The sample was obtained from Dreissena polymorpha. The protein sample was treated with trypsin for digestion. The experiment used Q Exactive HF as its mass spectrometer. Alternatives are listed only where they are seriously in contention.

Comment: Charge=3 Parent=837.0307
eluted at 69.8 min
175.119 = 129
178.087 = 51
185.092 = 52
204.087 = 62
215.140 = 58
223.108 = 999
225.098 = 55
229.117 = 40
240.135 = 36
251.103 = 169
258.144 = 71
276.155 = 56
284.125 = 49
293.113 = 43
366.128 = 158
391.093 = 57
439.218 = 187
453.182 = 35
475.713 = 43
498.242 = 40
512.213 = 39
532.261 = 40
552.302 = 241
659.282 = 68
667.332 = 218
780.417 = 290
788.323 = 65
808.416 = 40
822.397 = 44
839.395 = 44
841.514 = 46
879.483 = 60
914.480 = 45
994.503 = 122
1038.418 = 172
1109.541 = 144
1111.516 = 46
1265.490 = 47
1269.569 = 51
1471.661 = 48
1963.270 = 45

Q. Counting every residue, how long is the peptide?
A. 21 residues long.

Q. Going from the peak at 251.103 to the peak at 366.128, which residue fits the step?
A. Delta = 115.025; match: aspartate (D) (residue mass 115.027).

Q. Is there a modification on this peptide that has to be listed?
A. Yes - carbamidomethylation on C12.

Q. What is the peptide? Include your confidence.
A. SYDATSHFETTC[Carbamidomethyl]DDVLDLYEK - firm, 99%

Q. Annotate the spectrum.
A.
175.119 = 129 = ?
178.087 = 51 = ?
185.092 = 52 = ?
204.087 = 62 = ?
215.140 = 58 = ?
223.108 = 999 = a2
225.098 = 55 = internal-SH
229.117 = 40 = internal-LD
240.135 = 36 = ?
251.103 = 169 = b2
258.144 = 71 = y2-H2O
276.155 = 56 = y2
284.125 = 49 = ?
293.113 = 43 = internal-YE
366.128 = 158 = b3
391.093 = 57 = internal-C[Carbamidomethyl]DD
439.218 = 187 = y3
453.182 = 35 = ?
475.713 = 43 = ?
498.242 = 40 = ?
512.213 = 39 = ?
532.261 = 40 = ?
552.302 = 241 = y4
659.282 = 68 = ?
667.332 = 218 = y5
780.417 = 290 = y6
788.323 = 65 = ?
808.416 = 40 = ?
822.397 = 44 = ?
839.395 = 44 = ?
841.514 = 46 = ?
879.483 = 60 = y7
914.480 = 45 = ?
994.503 = 122 = y8
1038.418 = 172 = b9
1109.541 = 144 = y9
1111.516 = 46 = ?
1265.490 = 47 = ?
1269.569 = 51 = y10
1471.661 = 48 = y12
1963.270 = 45 = ?

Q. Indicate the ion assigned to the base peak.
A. The signal at m/z 223.108 is annotated a2: the first 2 residues (SY), charge 1+, minus CO.

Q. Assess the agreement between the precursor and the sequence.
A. Theoretical m/z = 837.0286, thus error = +2.6 ppm.

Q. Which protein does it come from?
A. Rab GDP dissociation inhibitor (DPMN_121140, A0A9D4GSZ6), residues 404 to 424.